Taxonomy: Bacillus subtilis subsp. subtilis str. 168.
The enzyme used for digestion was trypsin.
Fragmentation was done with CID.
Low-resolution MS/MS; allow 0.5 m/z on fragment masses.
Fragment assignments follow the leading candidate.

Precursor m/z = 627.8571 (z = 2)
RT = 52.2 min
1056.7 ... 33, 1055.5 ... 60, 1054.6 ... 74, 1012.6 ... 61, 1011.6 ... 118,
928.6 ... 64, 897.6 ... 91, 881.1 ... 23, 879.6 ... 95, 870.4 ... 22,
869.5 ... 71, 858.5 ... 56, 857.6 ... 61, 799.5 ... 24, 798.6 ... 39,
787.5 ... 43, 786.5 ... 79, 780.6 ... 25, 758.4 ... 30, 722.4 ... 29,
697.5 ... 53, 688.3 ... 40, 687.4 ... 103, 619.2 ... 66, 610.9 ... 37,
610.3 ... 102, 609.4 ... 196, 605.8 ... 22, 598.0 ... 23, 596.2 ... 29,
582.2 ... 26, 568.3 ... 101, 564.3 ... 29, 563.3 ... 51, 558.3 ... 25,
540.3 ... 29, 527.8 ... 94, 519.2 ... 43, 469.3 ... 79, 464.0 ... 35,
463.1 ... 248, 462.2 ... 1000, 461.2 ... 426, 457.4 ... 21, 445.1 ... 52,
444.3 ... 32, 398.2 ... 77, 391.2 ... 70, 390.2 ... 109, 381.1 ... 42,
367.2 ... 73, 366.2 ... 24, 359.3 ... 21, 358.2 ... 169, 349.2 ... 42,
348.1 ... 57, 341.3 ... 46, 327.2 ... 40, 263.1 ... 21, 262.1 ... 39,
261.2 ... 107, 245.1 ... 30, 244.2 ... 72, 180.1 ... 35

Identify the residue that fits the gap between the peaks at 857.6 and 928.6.
gap=71.0; residue=alanine (A); residue mass=71.0

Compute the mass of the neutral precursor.
The expression (m/z − 1.00728) × 2 evaluates to 1253.700 Da.

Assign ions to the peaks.
244.2 y2 +PK, 358.2 y3 +N, 457.4 y4 +V, 558.3 y5 +T, 687.4 y6 +E, 786.5 y7 +V, 857.6 y8 +A, 928.6 y9 +A, 327.2 b4, 398.2 b5 +A, 469.3 b6 +A, 568.3 b7 +V, 697.5 b8 +E, 798.6 b9 +T, 897.6 b10 +V, 1011.6 b11 +N, 341.3 y3-NH3, 780.6 b9-H2O, 879.6 b10-H2O, 359.3 y3 13C, 688.3 y6 13C, 787.5 y7 13C, 799.5 b9 13C, 1012.6 b11 13C

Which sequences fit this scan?
AAALAAVETVNPK
Estimated confidence: firm, 99%
Not ruled out: none close

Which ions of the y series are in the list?
y2, y3, y4, y5, y6, y7, y8 and y9.